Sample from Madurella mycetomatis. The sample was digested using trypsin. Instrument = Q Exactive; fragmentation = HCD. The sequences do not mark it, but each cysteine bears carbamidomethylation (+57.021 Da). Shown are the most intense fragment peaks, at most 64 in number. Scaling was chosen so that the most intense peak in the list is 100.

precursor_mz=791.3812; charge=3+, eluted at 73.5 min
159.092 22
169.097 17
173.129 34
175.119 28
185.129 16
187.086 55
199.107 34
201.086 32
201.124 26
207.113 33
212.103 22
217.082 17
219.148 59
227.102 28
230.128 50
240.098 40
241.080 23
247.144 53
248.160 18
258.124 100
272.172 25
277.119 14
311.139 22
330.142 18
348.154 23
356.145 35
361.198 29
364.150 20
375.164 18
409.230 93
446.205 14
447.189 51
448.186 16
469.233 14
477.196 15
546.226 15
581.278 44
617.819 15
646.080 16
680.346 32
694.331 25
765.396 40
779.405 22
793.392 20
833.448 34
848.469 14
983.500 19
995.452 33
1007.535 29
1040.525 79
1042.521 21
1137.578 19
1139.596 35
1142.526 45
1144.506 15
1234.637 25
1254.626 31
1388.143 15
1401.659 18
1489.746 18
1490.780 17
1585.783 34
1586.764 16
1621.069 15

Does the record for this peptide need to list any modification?
No reportable modification.

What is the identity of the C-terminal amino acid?
Arginine, R.

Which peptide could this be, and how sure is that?
AWLAEDTPSFDVGGFVVGDHPR, high, 99%

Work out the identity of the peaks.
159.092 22 W immonium
169.097 17 none
173.129 34 none
175.119 28 y1
185.129 16 none
187.086 55 none
199.107 34 none
201.086 32 none
201.124 26 none
207.113 33 none
212.103 22 none
217.082 17 none
219.148 59 none
227.102 28 none
230.128 50 a2
240.098 40 none
241.080 23 none
247.144 53 none
248.160 18 none
258.124 100 b2
272.172 25 y2
277.119 14 none
311.139 22 none
330.142 18 none
348.154 23 none
356.145 35 none
361.198 29 none
364.150 20 none
375.164 18 none
409.230 93 y3
446.205 14 none
447.189 51 int. PSFD
448.186 16 none
469.233 14 none
477.196 15 none
546.226 15 none
581.278 44 y5
617.819 15 none
646.080 16 none
680.346 32 y6
694.331 25 none
765.396 40 none
779.405 22 y7
793.392 20 y15(2+)
833.448 34 none
848.469 14 none
983.500 19 y9
995.452 33 none
1007.535 29 none
1040.525 79 y10
1042.521 21 none
1137.578 19 none
1139.596 35 y11
1142.526 45 y21-NH3(2+)
1144.506 15 none
1234.637 25 none
1254.626 31 y12
1388.143 15 none
1401.659 18 none
1489.746 18 none
1490.780 17 none
1585.783 34 y15
1586.764 16 none
1621.069 15 none

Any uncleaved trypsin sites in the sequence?
No missed cleavages.

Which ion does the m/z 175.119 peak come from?
m/z 175.119 = y1; the last residue (R), charge 1+.

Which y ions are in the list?
y1, y2, y3, y5, y6, y7, y9, y10, y11, y12 and y15.

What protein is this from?
Nicotinate-nucleotide pyrophosphorylase [carboxylating] (MMYC01_207290, A0A175VZB7), residues 25 to 46.